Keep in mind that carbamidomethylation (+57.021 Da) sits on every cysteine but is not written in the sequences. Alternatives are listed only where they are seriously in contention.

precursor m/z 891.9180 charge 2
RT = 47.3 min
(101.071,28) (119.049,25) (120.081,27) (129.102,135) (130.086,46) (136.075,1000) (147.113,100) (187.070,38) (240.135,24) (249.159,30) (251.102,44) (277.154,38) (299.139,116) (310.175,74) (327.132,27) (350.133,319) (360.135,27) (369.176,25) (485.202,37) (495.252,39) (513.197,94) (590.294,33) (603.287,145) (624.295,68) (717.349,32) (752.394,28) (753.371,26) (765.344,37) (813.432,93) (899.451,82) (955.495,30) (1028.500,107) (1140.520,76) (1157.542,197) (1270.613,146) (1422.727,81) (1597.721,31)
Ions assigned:
147.11  y1+
310.18  y2+
495.25  y4+
624.30  y5+
752.39  y6+
899.45  y7+
1028.50  y8+
1157.54  y9+
1270.61  y10+
717.35  y11++
187.07  b2+
350.13  b3+
513.20  b4+
129.10  y1-H2O+
130.09  y1-NH3+
1140.52  y9-NH3+
485.20  a4+
249.16  YL-CO internal
277.15  YL internal
299.14  YY-CO internal
327.13  YY internal
120.08  F immonium
136.08  Y immonium
Candidate peptides:
1. ADYYLEEFKENAYK (very strong, 99%)
Mods: none
Elemental formula: C83H115N17O27
Calculated mass: 1781.8148 Da
Precursor mass error: +3.7 ppm
Cleavages seen: 11 of 13
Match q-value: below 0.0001
Source protein: Protein-L-isoaspartate O-methyltransferase domain-containing protein 2 (PCMTD2, Q9NV79)
Organism: Homo sapiens
Stretches of unproven order: A1-D2, N11-A12

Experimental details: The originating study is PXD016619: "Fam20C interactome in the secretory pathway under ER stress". The sample derives from Homo sapiens. Enzyme: trypsin. Tandem mass spectra were obtained on Q Exactive by means of HCD fragmentation.